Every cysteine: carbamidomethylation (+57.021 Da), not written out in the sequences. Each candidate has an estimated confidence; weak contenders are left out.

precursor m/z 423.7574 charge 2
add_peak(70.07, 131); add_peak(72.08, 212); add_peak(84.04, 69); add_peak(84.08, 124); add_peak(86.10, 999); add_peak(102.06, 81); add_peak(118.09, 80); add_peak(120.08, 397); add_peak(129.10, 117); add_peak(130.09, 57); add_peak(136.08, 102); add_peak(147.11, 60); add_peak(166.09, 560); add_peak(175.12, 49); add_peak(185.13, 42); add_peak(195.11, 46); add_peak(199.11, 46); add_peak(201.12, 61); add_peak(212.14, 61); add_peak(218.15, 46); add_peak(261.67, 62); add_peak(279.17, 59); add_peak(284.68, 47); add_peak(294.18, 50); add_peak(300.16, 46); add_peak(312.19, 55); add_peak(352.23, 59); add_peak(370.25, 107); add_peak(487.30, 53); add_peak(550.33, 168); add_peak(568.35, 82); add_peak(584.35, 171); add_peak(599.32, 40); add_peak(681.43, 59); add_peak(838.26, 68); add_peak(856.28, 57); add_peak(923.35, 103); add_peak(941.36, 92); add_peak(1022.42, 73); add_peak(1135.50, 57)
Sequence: KLQPTIF
Probability: 0.75
Neutral mass: 845.500 Da
Peak identities:
add_peak(70.07, 131) (immonium P); add_peak(72.08, 212) (unassigned); add_peak(84.04, 69) (immonium Q-NH3); add_peak(84.08, 124) (immonium K-NH3); add_peak(86.10, 999) (immonium L/I); add_peak(102.06, 81) (unassigned); add_peak(118.09, 80) (unassigned); add_peak(120.08, 397) (immonium F); add_peak(129.10, 117) (unassigned); add_peak(130.09, 57) (unassigned); add_peak(136.08, 102) (unassigned); add_peak(147.11, 60) (unassigned); add_peak(166.09, 560) (y1); add_peak(175.12, 49) (unassigned); add_peak(185.13, 42) (unassigned); add_peak(195.11, 46) (unassigned); add_peak(199.11, 46) (internal-PT); add_peak(201.12, 61) (unassigned); add_peak(212.14, 61) (unassigned); add_peak(218.15, 46) (unassigned); add_peak(261.67, 62) (unassigned); add_peak(279.17, 59) (y2); add_peak(284.68, 47) (b5++); add_peak(294.18, 50) (internal-PTI-H2O); add_peak(300.16, 46) (unassigned); add_peak(312.19, 55) (internal-PTI); add_peak(352.23, 59) (b3-H2O); add_peak(370.25, 107) (b3); add_peak(487.30, 53) (unassigned); add_peak(550.33, 168) (b5-H2O); add_peak(568.35, 82) (b5); add_peak(584.35, 171) (unassigned); add_peak(599.32, 40) (unassigned); add_peak(681.43, 59) (b6); add_peak(838.26, 68) (unassigned); add_peak(856.28, 57) (unassigned); add_peak(923.35, 103) (unassigned); add_peak(941.36, 92) (unassigned); add_peak(1022.42, 73) (unassigned); add_peak(1135.50, 57) (unassigned)

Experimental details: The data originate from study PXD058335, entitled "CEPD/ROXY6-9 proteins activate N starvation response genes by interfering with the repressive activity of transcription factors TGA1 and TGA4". The sample originates from Arabidopsis thaliana. Cleaved with trypsin. Run on Q Exactive HF. Multiply charged fragments may be listed at their singly charged m/z, since the data were charge-deconvoluted.